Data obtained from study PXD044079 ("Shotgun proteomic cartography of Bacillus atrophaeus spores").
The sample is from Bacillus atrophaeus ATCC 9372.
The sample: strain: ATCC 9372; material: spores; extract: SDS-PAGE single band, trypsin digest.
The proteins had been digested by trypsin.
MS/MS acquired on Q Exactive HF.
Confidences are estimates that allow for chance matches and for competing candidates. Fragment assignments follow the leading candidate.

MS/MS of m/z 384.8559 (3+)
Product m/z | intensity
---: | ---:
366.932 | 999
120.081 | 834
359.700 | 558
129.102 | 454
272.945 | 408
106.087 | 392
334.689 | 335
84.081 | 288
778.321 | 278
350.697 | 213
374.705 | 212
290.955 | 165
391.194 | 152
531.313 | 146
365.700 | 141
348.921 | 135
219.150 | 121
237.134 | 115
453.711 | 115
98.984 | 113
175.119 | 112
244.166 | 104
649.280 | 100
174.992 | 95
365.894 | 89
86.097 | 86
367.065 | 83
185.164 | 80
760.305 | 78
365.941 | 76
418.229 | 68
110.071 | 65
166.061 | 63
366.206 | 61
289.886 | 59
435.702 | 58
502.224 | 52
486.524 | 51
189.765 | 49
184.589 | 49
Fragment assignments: 84.081: immonium K-NH3, 120.081: immonium F, 175.119: y(1)+, 219.150: a(2)+, 391.194: y(3)+, 453.711: y(7)++, 502.224: y(4)-H2O+, 649.280: y(5)+, 760.305: y(6)-H2O+, 778.321: y(6)+
Potential peptides:
1) FVKEEESER (0.99)
Mods: none
Formula: C49H77N13O19
Calculated mass: 1151.5459 Da
Intensity explained: 28%
Cleavages seen: 5 of 8
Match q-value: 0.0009
Organism: Bacillus atrophaeus
Residues the ladder does not order: F1-V2, S7-E8